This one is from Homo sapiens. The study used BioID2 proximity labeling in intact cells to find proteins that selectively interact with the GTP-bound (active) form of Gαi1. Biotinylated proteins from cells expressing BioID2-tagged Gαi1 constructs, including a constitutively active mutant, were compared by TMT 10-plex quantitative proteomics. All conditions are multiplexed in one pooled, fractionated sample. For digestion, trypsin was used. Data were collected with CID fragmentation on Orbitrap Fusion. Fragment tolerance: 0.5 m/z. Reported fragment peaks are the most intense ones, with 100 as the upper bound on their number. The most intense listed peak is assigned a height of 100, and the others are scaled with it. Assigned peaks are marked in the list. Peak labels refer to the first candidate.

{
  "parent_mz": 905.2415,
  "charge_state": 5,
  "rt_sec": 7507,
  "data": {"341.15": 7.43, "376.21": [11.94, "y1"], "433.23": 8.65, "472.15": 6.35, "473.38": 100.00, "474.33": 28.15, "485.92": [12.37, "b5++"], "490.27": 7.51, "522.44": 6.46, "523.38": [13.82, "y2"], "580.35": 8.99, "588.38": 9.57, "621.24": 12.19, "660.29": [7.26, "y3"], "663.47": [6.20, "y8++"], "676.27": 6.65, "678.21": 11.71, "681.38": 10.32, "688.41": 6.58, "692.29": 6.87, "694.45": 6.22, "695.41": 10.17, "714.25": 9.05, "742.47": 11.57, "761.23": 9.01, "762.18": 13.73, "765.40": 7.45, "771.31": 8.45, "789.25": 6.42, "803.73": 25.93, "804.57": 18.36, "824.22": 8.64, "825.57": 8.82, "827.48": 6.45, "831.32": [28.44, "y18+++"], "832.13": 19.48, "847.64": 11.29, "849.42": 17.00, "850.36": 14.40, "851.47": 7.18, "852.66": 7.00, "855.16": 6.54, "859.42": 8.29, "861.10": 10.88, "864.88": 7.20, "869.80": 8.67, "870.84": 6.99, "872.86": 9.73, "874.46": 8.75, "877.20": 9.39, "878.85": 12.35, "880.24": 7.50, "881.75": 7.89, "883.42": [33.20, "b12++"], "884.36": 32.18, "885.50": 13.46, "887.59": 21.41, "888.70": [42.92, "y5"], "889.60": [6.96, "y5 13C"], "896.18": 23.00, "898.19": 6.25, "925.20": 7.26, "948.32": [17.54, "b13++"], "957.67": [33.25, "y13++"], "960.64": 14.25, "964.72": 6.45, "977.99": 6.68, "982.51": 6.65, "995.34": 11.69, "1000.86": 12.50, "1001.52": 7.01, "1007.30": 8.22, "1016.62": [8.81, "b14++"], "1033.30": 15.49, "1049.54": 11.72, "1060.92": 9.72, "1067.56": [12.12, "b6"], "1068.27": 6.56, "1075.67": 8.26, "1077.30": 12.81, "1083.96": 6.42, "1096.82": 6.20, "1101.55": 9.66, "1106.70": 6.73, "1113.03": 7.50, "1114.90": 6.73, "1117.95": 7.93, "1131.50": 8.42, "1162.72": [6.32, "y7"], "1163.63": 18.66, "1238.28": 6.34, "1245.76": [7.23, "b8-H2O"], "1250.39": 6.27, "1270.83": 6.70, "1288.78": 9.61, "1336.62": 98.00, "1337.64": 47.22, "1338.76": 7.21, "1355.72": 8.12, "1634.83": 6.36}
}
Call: (+229.16)-AK(+229.16)SPQPPVEEEDEHFDDTVVC(+57.02)LDTYNC(+57.02)DLHFK(+229.16)
ID confidence: 0.99
Mods: a TMT 6/10/11-plex tag on the N-terminus, a TMT 6/10/11-plex tag on K2, carbamidomethylation on C21, carbamidomethylation on C27 and a TMT 6/10/11-plex tag on K32
Calculated monoisotopic mass: 4521.1713 Da
Precursor mass error: -0.0 ppm
Explained intensity: 19%
From protein: Heterogeneous nuclear ribonucleoprotein U (HNRNPU, Q00839)
Measured neutral mass: 4521.171 Da